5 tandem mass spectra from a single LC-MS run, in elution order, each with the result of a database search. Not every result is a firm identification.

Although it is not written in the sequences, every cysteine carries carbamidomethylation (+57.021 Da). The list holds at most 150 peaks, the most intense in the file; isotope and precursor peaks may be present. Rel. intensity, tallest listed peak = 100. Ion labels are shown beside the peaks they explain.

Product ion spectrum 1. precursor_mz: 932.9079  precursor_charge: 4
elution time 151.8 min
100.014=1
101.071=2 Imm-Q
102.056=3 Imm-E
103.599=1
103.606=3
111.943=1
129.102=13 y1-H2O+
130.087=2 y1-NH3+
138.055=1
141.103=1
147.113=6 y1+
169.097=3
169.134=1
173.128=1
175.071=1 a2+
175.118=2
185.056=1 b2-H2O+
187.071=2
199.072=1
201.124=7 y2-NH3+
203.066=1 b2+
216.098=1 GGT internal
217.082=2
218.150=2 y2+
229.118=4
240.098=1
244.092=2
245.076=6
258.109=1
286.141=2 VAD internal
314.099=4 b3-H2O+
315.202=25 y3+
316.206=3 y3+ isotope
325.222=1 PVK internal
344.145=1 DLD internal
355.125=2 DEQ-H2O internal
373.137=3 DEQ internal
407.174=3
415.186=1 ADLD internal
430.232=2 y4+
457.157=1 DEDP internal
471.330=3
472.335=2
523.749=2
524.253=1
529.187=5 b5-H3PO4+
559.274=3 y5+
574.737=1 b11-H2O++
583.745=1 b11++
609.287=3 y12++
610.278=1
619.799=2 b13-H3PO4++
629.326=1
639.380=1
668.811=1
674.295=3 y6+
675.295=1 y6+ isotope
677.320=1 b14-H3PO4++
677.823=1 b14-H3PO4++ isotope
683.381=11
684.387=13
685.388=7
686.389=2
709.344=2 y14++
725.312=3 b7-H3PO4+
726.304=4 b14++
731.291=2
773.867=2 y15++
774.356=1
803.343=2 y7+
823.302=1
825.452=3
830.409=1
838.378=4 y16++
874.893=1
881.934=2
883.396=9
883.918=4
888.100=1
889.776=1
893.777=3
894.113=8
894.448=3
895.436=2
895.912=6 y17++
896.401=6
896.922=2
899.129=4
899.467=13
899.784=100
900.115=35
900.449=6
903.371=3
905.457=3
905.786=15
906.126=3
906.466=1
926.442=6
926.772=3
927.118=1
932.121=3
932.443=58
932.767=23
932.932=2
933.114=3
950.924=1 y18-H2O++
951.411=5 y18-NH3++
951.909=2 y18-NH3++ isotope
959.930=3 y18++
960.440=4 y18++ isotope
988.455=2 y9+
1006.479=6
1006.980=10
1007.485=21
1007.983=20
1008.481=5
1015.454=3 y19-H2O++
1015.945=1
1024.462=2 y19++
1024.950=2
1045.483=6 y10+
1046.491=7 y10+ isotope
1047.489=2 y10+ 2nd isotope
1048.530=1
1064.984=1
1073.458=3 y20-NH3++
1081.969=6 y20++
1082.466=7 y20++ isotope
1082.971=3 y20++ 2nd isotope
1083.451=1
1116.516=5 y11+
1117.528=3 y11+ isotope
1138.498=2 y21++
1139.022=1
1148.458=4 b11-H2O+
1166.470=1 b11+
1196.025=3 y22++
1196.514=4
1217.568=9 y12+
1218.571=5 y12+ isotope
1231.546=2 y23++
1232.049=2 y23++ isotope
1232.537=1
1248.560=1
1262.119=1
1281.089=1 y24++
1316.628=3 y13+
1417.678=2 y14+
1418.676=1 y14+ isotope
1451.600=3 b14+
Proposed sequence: DSENT[Phospho]PVKGGTVADLDEQDEETVTAGGKEDEDPAK as its M+2 isotope (95%)
PTMs: phosphorylation on T5
Calculated monoisotopic mass: 3725.5953 Da

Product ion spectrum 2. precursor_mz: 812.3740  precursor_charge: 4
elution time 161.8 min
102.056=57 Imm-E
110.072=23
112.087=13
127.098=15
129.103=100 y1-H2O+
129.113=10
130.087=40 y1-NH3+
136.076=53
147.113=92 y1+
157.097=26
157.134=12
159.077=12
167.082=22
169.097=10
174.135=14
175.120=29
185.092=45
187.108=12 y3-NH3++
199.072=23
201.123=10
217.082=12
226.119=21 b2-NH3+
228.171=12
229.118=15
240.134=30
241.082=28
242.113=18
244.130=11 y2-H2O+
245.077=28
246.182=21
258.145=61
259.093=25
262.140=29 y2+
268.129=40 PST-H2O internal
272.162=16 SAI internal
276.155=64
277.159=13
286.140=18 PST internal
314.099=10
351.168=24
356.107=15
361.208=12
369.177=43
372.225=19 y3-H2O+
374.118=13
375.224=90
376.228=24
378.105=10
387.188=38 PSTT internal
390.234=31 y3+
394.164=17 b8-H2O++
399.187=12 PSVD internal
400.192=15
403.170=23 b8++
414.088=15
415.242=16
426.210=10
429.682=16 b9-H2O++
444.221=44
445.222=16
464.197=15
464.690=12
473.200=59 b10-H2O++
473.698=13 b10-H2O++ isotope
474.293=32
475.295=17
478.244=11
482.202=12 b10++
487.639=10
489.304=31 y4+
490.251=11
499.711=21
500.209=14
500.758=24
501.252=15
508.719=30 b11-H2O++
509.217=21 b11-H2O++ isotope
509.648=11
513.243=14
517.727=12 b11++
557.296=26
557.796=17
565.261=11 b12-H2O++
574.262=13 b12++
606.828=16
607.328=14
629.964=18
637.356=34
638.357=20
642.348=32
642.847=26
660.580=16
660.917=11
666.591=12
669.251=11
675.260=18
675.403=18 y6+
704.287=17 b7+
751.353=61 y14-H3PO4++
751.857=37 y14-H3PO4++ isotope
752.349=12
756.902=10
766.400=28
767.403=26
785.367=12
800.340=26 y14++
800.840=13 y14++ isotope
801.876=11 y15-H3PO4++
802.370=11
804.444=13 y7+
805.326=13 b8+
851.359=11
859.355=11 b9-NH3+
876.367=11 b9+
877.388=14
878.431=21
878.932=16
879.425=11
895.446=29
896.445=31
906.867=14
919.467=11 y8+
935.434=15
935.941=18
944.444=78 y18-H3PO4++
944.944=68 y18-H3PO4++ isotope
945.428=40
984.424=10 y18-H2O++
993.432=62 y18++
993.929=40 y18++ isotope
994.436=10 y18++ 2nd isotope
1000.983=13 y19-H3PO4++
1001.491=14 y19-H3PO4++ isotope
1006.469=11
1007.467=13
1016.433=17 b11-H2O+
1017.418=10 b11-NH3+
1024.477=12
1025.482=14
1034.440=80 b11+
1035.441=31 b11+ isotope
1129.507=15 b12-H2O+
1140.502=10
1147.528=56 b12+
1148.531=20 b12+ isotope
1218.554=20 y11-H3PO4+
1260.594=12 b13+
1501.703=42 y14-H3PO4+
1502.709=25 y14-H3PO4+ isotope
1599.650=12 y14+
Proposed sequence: NKDSGSDTASAIIPSTTPSVDS[Phospho]DDESVVKDK as its M+1 isotope (65%); or NKDSGSDTASAIIPSTTPS[Phospho]VDSDDESVVKDK as its M+1 isotope (25%)
Too few site-determining ions to place the modification firmly.

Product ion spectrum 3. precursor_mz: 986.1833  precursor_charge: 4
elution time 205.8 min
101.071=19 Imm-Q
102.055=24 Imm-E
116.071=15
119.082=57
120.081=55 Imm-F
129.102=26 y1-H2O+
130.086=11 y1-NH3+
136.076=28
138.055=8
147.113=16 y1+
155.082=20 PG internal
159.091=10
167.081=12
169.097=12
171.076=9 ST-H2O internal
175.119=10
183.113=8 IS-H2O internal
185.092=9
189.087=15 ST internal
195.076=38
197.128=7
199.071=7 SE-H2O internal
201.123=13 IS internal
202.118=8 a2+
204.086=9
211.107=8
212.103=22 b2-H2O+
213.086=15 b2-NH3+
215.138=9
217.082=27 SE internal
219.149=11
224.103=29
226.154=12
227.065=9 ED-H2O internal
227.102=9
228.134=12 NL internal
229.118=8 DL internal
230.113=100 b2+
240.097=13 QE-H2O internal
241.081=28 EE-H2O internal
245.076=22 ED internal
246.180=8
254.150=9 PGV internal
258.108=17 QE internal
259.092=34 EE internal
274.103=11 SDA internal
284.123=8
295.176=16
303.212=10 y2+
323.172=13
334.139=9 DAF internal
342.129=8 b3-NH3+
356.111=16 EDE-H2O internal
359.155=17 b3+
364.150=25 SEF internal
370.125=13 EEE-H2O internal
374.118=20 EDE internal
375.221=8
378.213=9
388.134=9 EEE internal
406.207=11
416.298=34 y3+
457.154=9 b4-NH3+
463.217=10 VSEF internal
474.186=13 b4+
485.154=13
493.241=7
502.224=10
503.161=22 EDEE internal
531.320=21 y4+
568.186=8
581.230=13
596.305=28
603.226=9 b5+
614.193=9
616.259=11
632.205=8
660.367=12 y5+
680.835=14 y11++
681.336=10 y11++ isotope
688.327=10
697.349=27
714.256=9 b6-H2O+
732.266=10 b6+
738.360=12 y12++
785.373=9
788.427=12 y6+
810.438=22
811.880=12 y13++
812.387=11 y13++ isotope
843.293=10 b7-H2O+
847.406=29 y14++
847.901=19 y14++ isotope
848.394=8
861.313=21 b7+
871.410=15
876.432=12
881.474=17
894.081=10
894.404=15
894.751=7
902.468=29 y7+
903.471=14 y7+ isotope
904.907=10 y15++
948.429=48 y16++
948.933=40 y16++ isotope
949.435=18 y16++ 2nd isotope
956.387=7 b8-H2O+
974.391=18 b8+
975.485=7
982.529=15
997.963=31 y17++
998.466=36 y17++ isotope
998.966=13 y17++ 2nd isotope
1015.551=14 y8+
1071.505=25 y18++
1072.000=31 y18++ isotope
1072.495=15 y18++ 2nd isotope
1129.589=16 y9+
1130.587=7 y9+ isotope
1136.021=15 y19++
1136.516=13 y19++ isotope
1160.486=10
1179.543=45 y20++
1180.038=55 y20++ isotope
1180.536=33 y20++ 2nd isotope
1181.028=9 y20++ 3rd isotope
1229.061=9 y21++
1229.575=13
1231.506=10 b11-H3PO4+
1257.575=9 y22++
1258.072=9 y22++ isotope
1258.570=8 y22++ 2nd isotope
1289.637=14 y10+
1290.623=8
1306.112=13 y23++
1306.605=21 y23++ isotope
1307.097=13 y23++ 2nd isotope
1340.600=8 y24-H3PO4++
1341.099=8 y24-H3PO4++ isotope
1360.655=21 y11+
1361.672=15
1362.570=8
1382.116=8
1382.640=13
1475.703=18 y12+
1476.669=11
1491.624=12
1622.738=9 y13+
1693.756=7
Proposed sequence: TQEDEEEISTS[Phospho]PGVSEFVSDAFDACNLNQEDLRK as its M+2 isotope (65%); or TQEDEEEIS[Phospho]TSPGVSEFVSDAFDACNLNQEDLRK as its M+2 isotope (20%); or TQEDEEEIST[Phospho]SPGVSEFVSDAFDACNLNQEDLRK as its M+2 isotope (10%)
Too few site-determining ions to place the modification firmly.

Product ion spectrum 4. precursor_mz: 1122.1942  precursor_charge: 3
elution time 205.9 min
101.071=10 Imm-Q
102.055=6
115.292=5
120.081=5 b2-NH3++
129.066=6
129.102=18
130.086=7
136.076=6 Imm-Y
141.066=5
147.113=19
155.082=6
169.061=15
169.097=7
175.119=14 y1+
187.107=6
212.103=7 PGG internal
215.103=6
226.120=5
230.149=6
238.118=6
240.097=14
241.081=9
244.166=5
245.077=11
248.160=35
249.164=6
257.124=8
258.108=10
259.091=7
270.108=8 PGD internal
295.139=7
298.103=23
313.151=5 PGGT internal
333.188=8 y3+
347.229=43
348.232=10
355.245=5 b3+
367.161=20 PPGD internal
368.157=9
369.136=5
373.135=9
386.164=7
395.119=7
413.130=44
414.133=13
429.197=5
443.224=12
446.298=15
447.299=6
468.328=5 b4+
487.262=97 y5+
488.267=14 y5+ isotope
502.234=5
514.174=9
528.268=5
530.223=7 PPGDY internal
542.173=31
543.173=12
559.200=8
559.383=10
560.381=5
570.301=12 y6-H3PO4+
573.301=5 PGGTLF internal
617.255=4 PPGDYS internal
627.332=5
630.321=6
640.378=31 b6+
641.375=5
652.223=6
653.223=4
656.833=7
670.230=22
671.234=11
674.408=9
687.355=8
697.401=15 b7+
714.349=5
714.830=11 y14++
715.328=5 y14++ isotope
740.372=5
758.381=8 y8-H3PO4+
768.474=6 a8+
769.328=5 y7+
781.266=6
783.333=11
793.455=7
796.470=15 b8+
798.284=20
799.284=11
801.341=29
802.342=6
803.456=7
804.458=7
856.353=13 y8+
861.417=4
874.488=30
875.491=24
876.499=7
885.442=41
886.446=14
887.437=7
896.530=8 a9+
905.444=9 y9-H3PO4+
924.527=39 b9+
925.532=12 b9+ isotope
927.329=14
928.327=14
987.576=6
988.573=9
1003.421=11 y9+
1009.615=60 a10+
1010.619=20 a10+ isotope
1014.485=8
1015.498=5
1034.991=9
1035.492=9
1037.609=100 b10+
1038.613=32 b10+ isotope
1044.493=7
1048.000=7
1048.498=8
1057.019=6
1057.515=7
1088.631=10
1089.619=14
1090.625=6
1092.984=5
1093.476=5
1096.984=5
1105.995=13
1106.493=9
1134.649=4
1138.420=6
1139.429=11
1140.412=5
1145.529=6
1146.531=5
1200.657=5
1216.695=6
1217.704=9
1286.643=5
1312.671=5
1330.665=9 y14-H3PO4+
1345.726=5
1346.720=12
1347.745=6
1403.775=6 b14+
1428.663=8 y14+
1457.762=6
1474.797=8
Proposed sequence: RVVLGDGVQLPPGDYSTT[Phospho]PGGTLFSTT[Phospho]PGGTR as its M+1 isotope (35%); or RVVLGDGVQLPPGDYS[Phospho]TTPGGTLFSTT[Phospho]PGGTR as its M+1 isotope (25%); or RVVLGDGVQLPPGDY[Phospho]STTPGGTLFSTT[Phospho]PGGTR as its M+1 isotope (15%); or RVVLGDGVQLPPGDYST[Phospho]TPGGTLFSTT[Phospho]PGGTR as its M+1 isotope (10%); or other (15%)
Too few site-determining ions to place the modification firmly.

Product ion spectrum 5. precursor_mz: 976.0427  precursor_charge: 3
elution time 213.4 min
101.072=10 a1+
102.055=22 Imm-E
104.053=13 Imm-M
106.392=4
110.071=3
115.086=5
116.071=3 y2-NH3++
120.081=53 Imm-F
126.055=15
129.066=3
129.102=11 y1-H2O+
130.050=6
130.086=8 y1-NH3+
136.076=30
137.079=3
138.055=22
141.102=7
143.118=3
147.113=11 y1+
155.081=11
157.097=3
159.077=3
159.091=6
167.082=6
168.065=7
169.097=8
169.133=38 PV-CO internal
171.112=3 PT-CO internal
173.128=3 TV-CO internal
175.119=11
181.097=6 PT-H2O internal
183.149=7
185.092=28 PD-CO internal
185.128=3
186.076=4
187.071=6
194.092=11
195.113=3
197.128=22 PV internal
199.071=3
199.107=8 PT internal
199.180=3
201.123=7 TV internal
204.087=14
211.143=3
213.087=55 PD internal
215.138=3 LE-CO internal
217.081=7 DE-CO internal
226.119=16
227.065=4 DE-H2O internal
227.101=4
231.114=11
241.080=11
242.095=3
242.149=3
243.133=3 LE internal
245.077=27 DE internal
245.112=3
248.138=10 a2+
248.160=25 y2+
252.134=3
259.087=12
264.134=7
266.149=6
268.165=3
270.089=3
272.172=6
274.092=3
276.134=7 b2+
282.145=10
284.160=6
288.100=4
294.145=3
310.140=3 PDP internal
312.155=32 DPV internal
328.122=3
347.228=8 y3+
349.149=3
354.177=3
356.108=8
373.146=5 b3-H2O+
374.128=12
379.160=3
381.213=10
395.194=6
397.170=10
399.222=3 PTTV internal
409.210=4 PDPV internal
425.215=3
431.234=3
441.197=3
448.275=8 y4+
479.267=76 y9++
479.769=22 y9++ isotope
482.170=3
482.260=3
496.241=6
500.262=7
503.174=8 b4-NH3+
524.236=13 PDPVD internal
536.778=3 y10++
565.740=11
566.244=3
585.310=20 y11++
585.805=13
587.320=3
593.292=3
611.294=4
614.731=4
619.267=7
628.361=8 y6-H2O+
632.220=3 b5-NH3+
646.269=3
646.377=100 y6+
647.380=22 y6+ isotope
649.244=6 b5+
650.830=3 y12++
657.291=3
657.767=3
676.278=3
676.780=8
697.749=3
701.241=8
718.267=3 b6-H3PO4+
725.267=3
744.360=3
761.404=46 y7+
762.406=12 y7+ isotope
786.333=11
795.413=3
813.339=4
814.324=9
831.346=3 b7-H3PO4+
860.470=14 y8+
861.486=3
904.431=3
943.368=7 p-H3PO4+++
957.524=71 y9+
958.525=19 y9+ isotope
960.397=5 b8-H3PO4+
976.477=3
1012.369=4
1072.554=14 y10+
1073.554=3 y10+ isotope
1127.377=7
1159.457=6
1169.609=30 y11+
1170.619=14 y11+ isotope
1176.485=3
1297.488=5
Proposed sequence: QFDEES[Phospho]LES[Phospho]FS[Phospho]SMPDPVDPTTVTK (35%); or QFDEES[Phospho]LES[Phospho]FSS[Phospho]MPDPVDPTTVTK (35%); or QFDEES[Phospho]LESFS[Phospho]S[Phospho]MPDPVDPTTVTK (25%)
Too few site-determining ions to place the modification firmly.

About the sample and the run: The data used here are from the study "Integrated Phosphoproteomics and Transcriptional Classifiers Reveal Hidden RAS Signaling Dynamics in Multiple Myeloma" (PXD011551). The origin of the sample is Homo sapiens. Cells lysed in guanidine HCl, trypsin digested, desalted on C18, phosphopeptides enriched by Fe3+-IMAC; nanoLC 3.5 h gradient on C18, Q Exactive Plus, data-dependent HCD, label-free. Experimental condition: health: multiple myeloma; strain: AMO-1; extract: phosphopeptide enrichment (Fe3+-IMAC). The peptides come from proteins digested with trypsin. Spectra from Q Exactive Plus, fragmentation method HCD.